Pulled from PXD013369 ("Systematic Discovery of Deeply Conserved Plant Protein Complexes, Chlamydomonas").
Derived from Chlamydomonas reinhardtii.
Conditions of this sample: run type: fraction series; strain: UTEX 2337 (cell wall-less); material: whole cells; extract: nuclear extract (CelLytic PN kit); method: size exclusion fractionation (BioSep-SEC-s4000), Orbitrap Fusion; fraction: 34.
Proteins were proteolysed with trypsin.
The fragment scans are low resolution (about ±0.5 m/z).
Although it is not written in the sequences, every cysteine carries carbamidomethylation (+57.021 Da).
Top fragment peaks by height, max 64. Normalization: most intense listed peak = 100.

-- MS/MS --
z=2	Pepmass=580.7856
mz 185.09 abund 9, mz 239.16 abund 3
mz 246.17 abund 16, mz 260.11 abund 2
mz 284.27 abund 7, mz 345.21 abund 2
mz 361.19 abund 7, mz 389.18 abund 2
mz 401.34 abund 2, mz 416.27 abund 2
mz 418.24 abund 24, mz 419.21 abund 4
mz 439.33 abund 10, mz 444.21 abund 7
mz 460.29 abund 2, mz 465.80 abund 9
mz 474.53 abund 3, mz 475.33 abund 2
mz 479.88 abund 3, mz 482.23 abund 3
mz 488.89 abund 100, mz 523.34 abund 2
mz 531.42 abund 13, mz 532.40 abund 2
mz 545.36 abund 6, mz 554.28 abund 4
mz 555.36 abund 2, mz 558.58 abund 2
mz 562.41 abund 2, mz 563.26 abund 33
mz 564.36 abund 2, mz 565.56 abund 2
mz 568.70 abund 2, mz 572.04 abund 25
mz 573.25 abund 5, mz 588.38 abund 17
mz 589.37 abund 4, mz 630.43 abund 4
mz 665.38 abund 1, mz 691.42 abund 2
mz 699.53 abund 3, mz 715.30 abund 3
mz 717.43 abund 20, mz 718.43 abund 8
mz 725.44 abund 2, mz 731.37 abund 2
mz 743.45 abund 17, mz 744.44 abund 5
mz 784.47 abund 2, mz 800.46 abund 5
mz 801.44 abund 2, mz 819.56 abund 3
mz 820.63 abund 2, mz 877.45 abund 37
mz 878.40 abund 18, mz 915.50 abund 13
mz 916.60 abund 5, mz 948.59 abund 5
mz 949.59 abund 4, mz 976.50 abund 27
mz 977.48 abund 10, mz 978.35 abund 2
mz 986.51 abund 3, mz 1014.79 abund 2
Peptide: AIVCEGLGDAR (very strong, 99%)
Molecular formula: C47H81N15O17S | Calculated monoisotopic mass: 1159.5656 Da | Share of listed intensity explained: 77% | Cleavages seen: 9 of 10 | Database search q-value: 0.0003 | Species: Chlamydomonas reinhardtii
Peaks accounted for:
b2	185.09
y2	246.17
b3	284.27
y3	361.19
a4	416.27
y4	418.24
y4 13C	419.21
y8++	439.33
b4	444.21
y9++	488.89
y5	531.42
y5 13C	532.40
prec-H2O++	572.04
y6	588.38
y6 13C	589.37
b6	630.43
y7	717.43
y7 13C	718.43
b7-H2O	725.44
b7	743.45
b7 13C	744.44
b8	800.46
b8 13C	801.44
y8	877.45
y8 13C	878.40
b9	915.50
b9 13C	916.60
y9	976.50
y9 13C	977.48
b10	986.51